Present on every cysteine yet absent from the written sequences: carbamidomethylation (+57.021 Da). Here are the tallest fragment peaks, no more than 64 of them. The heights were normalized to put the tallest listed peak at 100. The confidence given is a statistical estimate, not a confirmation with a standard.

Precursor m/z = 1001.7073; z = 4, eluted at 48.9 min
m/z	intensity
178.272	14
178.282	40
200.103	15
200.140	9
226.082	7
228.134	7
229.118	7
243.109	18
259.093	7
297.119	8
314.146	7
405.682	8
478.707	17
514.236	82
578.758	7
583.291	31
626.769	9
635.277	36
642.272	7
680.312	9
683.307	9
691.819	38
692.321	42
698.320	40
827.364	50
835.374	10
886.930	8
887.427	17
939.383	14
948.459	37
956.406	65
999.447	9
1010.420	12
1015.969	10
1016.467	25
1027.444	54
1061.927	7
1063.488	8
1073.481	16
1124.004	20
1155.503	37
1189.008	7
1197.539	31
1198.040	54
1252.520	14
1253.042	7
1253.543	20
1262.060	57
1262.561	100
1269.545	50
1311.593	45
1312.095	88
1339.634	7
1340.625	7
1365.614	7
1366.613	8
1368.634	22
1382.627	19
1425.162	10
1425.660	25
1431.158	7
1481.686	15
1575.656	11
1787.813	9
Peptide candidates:
  (+43.01)-ARENPSEEAQNLVEFTDEEGYGRYLDLHDCYLK (prob. 0.70)
  none of these (prob. 0.30)
Precursor neutral mass: 4002.800 Da
What each peak is:
- int(AQ), 200.103
- int(NL-CO), 200.140
- int(NL), 228.134
- int(VE), 229.118
- int(QN), 243.109
- int(EE), 259.093
- int(AQN), 314.146
- b8^2, 478.707
- b4, 514.236
- y4, 583.291
- b11-NH3^2, 626.769
- b11^2, 635.277
- int(PSEEAQ), 642.272
- b6-H2O, 680.312
- b12-NH3^2, 683.307
- b12^2, 691.819
- b12^2 M+1, 692.321
- b6, 698.320
- b7, 827.364
- y6, 835.374
- y14^2, 886.930
- y14^2 M+1, 887.427
- b8-NH3, 939.383
- y7, 948.459
- b8, 956.406
- a9, 999.447
- b9-NH3, 1010.420
- y16^2, 1015.969
- b9, 1027.444
- y8, 1063.488
- y17^2, 1073.481
- y18^2, 1124.004
- b10, 1155.503
- y19^2, 1197.539
- y19^2 M+1, 1198.040
- b11-NH3, 1252.520
- y20-NH3^2, 1253.543
- y20^2, 1262.060
- y20^2 M+1, 1262.561
- b11, 1269.545
- y21^2, 1311.593
- y21^2 M+1, 1312.095
- y10, 1339.634
- b12-NH3, 1365.614
- b12-NH3 M+1, 1366.613
- b12, 1382.627
- y23^2, 1425.162
- y23^2 M+1, 1425.660
- b13, 1481.686

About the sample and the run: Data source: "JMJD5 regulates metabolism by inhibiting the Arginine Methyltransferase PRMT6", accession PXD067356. The study covers Homo sapiens and Mus musculus. Conditions of this sample: genotype: JMJD5 wild type. Digestion was done with trypsin. Tandem mass spectra were obtained on Orbitrap Fusion Lumos by means of HCD fragmentation.